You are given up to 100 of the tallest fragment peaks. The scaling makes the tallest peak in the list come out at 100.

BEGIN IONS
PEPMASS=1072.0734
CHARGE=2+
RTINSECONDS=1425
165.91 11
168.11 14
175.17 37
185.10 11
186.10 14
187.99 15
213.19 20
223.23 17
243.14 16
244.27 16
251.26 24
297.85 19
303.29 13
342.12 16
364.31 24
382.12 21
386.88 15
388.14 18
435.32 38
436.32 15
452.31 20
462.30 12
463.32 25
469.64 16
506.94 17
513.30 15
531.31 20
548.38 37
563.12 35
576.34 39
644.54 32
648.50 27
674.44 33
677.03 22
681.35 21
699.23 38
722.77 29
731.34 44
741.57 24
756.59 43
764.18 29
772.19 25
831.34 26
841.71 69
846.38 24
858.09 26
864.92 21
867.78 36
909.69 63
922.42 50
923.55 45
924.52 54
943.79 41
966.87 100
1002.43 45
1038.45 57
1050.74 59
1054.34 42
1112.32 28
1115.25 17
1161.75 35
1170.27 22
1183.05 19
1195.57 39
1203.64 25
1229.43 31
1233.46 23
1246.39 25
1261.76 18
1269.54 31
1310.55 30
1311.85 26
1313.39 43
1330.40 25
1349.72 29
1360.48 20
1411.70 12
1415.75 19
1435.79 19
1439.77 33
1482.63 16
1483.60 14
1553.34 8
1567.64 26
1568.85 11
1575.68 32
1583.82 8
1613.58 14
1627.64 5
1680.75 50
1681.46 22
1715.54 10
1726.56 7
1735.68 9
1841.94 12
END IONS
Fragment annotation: 175.17 y1+ +R; 303.29 y2+ +K; 674.44 y5+ +LEE; 1195.57 y9+; 1310.55 y10+ +D; 1439.77 y11+ +E; 1567.64 y12+ +K; 1680.75 y13+ +L; 909.69 y14++ +H; 213.19 b2+ +VI; 463.32 b4+ +LH; 576.34 b5+ +L; 185.10 a2+; 435.32 a4+; 548.38 a5+
First choice: VILHLKEDQTEYLEEKR
Confidence: confident
Mods: none
Explained intensity: 19%
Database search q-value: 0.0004

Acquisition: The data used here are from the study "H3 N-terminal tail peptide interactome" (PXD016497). The specimen is from Xenopus laevis. Sample details: material: egg extract; extract: biotinylated H3.3 N-terminal tail peptide pull-down, streptavidin beads. Proteins were proteolysed with trypsin. Spectra from Orbitrap Fusion, fragmentation method HCD. Expect fragment mass errors of up to 0.5 m/z.